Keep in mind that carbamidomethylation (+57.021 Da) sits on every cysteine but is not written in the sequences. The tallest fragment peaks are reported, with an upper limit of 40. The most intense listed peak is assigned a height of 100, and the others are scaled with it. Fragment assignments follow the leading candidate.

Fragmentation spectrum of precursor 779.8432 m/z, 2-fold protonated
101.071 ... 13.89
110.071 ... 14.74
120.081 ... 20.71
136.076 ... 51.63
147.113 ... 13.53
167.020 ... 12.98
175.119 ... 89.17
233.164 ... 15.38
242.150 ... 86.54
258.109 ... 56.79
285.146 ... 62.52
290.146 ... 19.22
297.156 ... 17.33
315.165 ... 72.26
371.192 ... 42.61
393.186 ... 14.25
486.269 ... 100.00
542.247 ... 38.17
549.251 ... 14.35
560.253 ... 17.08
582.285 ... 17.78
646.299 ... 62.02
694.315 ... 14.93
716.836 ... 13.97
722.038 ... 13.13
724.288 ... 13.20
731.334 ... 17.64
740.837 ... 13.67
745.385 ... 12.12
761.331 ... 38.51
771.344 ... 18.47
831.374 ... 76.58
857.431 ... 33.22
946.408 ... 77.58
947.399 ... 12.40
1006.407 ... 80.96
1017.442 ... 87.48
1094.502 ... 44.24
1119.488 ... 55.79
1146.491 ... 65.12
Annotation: 175.119: y1, 290.146: y2, 486.269: y4, 646.299: y5, 831.374: y7, 946.408: y8, 1017.442: y9, 1146.491: y10, 694.315: y12 2+, 285.146: b2, 542.247: b4, 242.150: internal LQ, 258.109: internal QE, 371.192: internal LQE, 101.071: imm. Q
First choice: (+42.01)-ELQEADGQCPVDR
Confidence: high
Formula: C62H99N19O26S
Calculated monoisotopic mass: 1557.6729 Da
Precursor error: -0.7 ppm
Protein match: Lysophosphatidic acid phosphatase type 6 (ACP6, Q9NPH0)
Location: 33-45
Species: Homo sapiens
Neutral mass: 1557.672 Da

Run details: Source species: Homo sapiens. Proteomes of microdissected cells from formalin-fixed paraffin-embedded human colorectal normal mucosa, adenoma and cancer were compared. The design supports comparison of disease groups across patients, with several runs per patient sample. Conditions of this sample: material: colorectal tissue, microdissected cells (FFPE); clinical group: cancer. Precursor fragmentation: HCD.